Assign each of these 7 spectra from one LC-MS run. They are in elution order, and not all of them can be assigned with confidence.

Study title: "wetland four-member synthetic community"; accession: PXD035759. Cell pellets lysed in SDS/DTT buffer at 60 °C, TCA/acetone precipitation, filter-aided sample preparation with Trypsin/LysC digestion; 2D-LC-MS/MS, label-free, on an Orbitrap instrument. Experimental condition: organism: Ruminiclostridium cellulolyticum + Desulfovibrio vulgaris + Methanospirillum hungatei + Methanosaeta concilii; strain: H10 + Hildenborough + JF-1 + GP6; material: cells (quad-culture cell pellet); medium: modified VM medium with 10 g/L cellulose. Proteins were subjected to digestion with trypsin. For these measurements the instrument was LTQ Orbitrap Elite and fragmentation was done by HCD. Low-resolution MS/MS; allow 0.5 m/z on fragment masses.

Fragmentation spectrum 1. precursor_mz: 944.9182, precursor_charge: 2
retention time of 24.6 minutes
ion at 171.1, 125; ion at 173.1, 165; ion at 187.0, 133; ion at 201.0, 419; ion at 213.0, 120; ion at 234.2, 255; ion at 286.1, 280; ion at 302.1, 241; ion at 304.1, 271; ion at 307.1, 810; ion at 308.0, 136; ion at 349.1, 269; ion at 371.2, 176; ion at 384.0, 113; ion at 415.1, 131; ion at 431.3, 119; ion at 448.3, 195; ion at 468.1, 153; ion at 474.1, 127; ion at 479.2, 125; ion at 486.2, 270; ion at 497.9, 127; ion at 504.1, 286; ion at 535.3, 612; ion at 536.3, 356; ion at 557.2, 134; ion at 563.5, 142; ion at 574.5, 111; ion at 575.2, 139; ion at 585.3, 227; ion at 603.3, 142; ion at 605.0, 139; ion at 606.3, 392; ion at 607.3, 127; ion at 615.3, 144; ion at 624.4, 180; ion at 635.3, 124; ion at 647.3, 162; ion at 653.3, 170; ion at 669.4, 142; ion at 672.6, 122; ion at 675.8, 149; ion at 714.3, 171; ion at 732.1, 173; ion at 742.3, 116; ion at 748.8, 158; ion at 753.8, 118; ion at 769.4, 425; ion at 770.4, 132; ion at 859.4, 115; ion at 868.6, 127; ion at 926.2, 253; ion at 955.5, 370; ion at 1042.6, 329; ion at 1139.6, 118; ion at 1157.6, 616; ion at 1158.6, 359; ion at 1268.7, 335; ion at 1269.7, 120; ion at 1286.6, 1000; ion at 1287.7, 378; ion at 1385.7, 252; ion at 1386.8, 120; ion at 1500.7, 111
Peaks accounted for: [(173.1, "a2"), (201.0, "b2"), (234.2, "y2"), (302.1, "b3"), (349.1, "y3"), (371.2, "b4-H2O"), (431.3, "y4-NH3"), (448.3, "y4"), (486.2, "b5-H2O"), (504.1, "b5"), (535.3, "y5"), (575.2, "a6"), (585.3, "b6-H2O"), (603.3, "b6"), (606.3, "y6"), (607.3, "y6 isotope"), (714.3, "b7-H2O"), (769.4, "y7"), (770.4, "y7 isotope"), (868.6, "y8"), (955.5, "y9"), (1042.6, "y10"), (1139.6, "y11-H2O"), (1157.6, "y11"), (1158.6, "y11 isotope"), (1286.6, "y12"), (1287.7, "y12 isotope"), (1385.7, "y13"), (1386.8, "y13 isotope"), (1500.7, "y14")]
Proposed peptide: AETSDVEN[Deamidated]SSVYASVDSK 0.99
Share of listed intensity explained: 58%; Order not shown by the fragments: A1-E2, S17-K18

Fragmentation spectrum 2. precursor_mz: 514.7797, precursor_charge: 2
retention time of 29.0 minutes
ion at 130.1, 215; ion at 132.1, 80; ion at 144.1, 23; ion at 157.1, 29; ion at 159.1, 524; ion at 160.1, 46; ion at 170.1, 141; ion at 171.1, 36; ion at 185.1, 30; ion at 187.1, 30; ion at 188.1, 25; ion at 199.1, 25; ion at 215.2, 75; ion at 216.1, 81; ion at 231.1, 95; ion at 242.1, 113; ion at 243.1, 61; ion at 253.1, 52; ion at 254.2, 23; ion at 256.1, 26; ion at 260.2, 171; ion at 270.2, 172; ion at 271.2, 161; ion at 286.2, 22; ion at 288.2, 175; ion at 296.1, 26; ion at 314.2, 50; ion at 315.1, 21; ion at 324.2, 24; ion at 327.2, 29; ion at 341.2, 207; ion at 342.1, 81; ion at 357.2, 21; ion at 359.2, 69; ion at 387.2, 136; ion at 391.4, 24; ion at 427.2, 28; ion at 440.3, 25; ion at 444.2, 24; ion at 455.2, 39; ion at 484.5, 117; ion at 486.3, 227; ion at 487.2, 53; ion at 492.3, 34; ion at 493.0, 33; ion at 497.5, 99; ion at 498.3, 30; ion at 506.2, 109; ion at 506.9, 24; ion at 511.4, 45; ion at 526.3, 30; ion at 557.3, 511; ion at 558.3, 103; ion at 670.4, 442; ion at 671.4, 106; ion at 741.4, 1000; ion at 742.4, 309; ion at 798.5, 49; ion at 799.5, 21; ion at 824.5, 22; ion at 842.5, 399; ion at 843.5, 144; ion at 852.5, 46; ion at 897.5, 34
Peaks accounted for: [(231.1, "y2"), (260.2, "a2"), (270.2, "b2-H2O"), (288.2, "b2"), (341.2, "b3-H2O"), (359.2, "b3"), (387.2, "y3"), (486.3, "y4"), (487.2, "y4 isotope"), (557.3, "y5"), (558.3, "y5 isotope"), (670.4, "y6"), (671.4, "y6 isotope"), (741.4, "y7"), (742.4, "y7 isotope"), (798.5, "b7"), (799.5, "b7 isotope"), (824.5, "y8-H2O"), (842.5, "y8"), (843.5, "y8 isotope")]
Proposed peptide: WTALAVRPD 0.99
Share of listed intensity explained: 61%; Order not shown by the fragments: P8-D9

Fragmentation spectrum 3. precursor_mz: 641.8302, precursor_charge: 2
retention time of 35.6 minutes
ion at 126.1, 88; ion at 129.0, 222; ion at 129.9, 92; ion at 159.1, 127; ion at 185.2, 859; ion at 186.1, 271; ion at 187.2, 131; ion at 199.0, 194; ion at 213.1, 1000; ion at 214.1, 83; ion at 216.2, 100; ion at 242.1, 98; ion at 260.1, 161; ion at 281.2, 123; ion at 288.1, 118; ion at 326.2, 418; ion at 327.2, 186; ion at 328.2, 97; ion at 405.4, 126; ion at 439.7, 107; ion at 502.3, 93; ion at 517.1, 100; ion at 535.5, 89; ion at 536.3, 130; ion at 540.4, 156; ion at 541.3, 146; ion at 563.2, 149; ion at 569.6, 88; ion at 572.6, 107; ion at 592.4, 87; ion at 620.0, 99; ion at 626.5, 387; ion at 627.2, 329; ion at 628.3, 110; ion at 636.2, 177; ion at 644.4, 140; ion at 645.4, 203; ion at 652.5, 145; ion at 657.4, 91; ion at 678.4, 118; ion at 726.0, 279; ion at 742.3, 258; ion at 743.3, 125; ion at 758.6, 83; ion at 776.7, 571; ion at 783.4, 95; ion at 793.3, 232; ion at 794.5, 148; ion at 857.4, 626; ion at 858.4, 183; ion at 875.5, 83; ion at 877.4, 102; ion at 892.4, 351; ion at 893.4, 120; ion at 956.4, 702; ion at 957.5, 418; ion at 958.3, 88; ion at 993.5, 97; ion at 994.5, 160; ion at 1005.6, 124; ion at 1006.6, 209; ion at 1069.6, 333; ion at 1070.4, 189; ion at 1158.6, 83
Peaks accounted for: [(185.2, "a2"), (213.1, "b2"), (326.2, "b3"), (535.5, "y9^2+"), (540.4, "b5 or y4"), (742.3, "y6"), (743.3, "y6 isotope"), (857.4, "y7"), (858.4, "y7 isotope"), (956.4, "y8"), (957.5, "y8 isotope"), (1069.6, "y9"), (1070.4, "y9 isotope")]
Proposed peptide: VLIVDDSAFM[Oxidation]R picked at isotope +1 0.99
Share of listed intensity explained: 41%; Order not shown by the fragments: V1-L2, D6-R11

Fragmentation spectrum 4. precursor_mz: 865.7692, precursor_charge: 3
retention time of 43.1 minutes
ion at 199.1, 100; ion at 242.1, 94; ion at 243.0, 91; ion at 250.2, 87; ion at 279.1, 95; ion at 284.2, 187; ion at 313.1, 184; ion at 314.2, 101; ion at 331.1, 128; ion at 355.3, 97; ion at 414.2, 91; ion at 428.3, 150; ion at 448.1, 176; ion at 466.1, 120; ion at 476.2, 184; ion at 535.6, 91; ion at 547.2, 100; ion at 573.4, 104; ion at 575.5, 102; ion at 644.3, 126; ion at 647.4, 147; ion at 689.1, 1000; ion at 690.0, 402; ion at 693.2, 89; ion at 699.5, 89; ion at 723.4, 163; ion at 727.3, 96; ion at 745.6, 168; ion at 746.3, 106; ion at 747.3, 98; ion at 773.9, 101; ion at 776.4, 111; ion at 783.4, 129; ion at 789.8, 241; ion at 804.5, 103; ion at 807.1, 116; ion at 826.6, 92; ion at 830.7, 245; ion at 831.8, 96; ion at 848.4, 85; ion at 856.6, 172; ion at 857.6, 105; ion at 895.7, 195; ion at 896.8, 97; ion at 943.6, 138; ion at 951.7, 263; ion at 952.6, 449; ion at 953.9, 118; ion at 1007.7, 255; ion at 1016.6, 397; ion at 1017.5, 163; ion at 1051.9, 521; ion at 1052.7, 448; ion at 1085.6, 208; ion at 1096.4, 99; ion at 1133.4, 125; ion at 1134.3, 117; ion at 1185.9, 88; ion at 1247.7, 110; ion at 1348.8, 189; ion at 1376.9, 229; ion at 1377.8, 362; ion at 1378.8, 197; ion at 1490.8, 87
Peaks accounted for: [(199.1, "b2-H2O"), (331.1, "b3"), (476.2, "y4 or b4-H2O"), (547.2, "b5-H2O"), (573.4, "y5"), (689.1, "y13^2+"), (693.2, "b6 or b13-H2O^2+"), (745.6, "y14^2+"), (830.7, "y16^2+"), (951.7, "y9"), (1051.9, "y20^2+"), (1133.4, "y21^2+"), (1376.9, "y13")]
Proposed peptide: ESNYAQNEGLIPSLKGSAYPDTLK 0.90
Share of listed intensity explained: 29%; Order not shown by the fragments: E1-N3, A5-E8, G9-L10, P12-K15, G16-Y19, P20-K24

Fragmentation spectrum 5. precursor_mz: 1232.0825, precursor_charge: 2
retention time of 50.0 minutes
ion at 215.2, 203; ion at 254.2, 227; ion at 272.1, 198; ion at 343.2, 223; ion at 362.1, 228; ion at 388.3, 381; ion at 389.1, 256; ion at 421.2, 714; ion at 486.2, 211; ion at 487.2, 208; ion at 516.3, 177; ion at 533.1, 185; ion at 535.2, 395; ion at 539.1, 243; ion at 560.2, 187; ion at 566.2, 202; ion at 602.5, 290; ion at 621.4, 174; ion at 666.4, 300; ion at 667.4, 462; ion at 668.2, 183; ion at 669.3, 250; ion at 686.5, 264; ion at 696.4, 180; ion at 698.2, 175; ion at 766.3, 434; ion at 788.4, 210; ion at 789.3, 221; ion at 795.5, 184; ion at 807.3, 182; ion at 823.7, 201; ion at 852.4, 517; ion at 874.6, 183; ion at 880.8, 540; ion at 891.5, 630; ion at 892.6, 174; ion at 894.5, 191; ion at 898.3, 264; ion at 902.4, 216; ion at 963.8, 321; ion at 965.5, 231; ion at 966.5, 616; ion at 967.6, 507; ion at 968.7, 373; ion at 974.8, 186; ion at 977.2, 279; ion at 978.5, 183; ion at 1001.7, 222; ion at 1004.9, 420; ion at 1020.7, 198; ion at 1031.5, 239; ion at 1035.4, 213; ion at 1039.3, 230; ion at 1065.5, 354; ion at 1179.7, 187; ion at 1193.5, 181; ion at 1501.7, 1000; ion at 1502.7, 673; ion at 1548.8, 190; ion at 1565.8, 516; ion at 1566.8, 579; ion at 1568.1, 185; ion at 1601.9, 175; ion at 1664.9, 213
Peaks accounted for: [(215.2, "b2"), (254.2, "b3-H2O"), (272.1, "b3"), (388.3, "y3"), (516.3, "b5-H2O"), (535.2, "y4"), (666.4, "y5"), (669.3, "a6"), (795.5, "y6"), (852.4, "y7"), (874.6, "y16-H2O^2+"), (966.5, "y8"), (1065.5, "y9"), (1548.8, "y14-NH3"), (1565.8, "y14"), (1566.8, "y14 isotope"), (1664.9, "y15")]
Proposed peptide: ITGFDYTVGTNDLVNGEMM[Oxidation]LQK picked at isotope +1 0.95
Share of listed intensity explained: 29%; Order not shown by the fragments: I1-T2, F4-T7, G9-L13, L20-K22

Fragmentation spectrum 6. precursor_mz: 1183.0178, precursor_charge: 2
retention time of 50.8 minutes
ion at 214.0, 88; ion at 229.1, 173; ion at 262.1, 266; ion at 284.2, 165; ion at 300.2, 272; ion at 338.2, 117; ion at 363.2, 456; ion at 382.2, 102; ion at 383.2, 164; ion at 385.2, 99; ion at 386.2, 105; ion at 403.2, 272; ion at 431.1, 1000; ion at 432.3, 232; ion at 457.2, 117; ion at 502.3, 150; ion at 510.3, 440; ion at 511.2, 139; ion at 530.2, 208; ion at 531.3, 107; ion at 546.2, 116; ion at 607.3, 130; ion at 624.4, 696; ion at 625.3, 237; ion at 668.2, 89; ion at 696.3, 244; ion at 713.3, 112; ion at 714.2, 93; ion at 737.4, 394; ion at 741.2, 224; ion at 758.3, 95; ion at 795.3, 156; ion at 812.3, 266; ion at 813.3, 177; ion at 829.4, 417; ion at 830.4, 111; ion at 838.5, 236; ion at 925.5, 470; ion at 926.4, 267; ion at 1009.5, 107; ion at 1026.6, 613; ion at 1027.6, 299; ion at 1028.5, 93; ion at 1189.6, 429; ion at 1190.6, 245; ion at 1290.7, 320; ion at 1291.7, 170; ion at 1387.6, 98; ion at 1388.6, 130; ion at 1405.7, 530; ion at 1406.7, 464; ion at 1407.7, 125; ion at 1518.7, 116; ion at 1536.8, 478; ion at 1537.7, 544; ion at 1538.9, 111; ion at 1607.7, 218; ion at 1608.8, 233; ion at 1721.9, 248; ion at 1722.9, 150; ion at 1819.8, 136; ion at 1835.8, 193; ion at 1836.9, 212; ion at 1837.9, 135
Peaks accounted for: [(262.1, "y2"), (284.2, "b3"), (363.2, "y3"), (403.2, "a4"), (431.1, "b4"), (432.3, "b4 isotope"), (502.3, "a5"), (510.3, "y4"), (511.2, "y4 isotope"), (530.2, "b5"), (607.3, "y5-NH3"), (624.4, "y5"), (625.3, "y5 isotope"), (737.4, "y6"), (741.2, "b7-NH3"), (758.3, "b7"), (812.3, "b8-NH3"), (813.3, "b8-NH3 isotope"), (829.4, "b8"), (830.4, "b8 isotope"), (838.5, "y7"), (925.5, "y8"), (926.4, "y8 isotope"), (1009.5, "y9-NH3"), (1026.6, "y9"), (1027.6, "y9 isotope"), (1189.6, "y10"), (1190.6, "y10 isotope"), (1290.7, "y11"), (1291.7, "y11 isotope"), (1387.6, "y12-H2O"), (1388.6, "y12-NH3"), (1405.7, "y12"), (1406.7, "y12 isotope"), (1518.7, "y13-H2O"), (1536.8, "y13"), (1537.7, "y13 isotope"), (1607.7, "y14"), (1608.8, "y14 isotope"), (1721.9, "y15"), (1722.9, "y15 isotope"), (1835.8, "y16"), (1836.9, "y16 isotope")]
Proposed peptide: D[Dehydrated]DAFVNNAMDTYTSTLNFTDK 0.45; alternatively DD[Dehydrated]AFVNNAMDTYTSTLNFTDK 0.45
The peaks do not settle the modification site.

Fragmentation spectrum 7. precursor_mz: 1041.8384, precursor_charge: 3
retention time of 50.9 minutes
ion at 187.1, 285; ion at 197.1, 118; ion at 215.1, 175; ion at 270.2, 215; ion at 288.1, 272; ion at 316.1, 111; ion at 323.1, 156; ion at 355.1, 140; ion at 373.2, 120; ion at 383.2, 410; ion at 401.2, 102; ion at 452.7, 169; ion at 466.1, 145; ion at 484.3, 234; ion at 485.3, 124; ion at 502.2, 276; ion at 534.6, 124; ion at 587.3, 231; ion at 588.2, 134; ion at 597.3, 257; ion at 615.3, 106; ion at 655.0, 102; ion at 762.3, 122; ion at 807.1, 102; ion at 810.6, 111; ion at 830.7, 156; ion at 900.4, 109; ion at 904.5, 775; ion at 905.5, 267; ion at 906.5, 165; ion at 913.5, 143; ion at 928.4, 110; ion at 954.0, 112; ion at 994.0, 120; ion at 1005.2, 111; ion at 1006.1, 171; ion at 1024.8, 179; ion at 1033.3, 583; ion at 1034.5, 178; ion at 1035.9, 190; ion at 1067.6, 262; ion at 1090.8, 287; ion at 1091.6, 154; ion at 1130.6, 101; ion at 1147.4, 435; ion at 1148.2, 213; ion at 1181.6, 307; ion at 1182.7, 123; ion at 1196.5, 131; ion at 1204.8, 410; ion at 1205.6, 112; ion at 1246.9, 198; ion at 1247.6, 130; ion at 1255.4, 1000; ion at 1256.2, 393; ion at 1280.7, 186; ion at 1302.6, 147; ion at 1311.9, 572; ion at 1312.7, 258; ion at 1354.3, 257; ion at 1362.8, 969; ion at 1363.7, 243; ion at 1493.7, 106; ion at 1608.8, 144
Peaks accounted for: [(187.1, "b2"), (270.2, "b3-H2O"), (288.1, "b3"), (383.2, "b4-H2O"), (401.2, "b4"), (484.3, "b5-H2O"), (502.2, "b5"), (587.3, "y5"), (597.3, "b6-H2O"), (615.3, "b6"), (807.1, "b16-H2O^2+"), (904.5, "y8"), (905.5, "y8 isotope"), (913.5, "b18-H2O^2+"), (1005.2, "y18^2+"), (1033.3, "y19^2+"), (1035.9, "parent-H2O^3+"), (1067.6, "y9"), (1090.8, "y20^2+"), (1147.4, "y21^2+"), (1181.6, "y10"), (1182.7, "y10 isotope"), (1204.8, "y22^2+"), (1255.4, "y23^2+"), (1280.7, "y11"), (1311.9, "y24^2+"), (1493.7, "y13"), (1608.8, "y14")]
Proposed peptide: ADTITITDLNGTEGLN[Deamidated]NVVNYPGYGAHFR 0.45; alternatively ADTITITDLN[Deamidated]GTEGLNNVVNYPGYGAHFR 0.45; alternatively ADTITITDLNGTEGLNN[Deamidated]VVNYPGYGAHFR 0.05
The peaks do not settle the modification site.